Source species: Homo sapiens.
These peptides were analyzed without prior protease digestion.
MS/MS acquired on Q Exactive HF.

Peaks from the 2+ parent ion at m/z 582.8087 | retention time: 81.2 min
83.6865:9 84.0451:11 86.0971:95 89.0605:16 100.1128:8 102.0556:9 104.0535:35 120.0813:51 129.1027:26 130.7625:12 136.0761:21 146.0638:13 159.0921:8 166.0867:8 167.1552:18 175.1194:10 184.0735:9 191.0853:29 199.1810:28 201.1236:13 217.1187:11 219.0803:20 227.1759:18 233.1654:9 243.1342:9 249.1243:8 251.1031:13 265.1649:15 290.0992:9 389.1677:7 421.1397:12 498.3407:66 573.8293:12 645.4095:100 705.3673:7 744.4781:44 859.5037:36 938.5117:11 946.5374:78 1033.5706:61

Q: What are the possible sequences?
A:
1. MSSDVFPLLR: almost certain, 99%

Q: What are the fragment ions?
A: y1 = 175.1194; y4 = 498.3407; y5 = 645.4095; y6 = 744.4781; y7 = 859.5037; y8 = 946.5374; y9 = 1033.5706; b2 = 219.0803; b4 = 421.1397; a2 = 191.0853; int LL-CO = 199.1810; int LL = 227.1759; int SSD = 290.0992; int SSDV = 389.1677; imm L/I = 86.0971; imm M = 104.0535; imm F = 120.0813

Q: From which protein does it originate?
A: Transcription factor E2F5 (E2F5, Q15329), residues 307 to 316.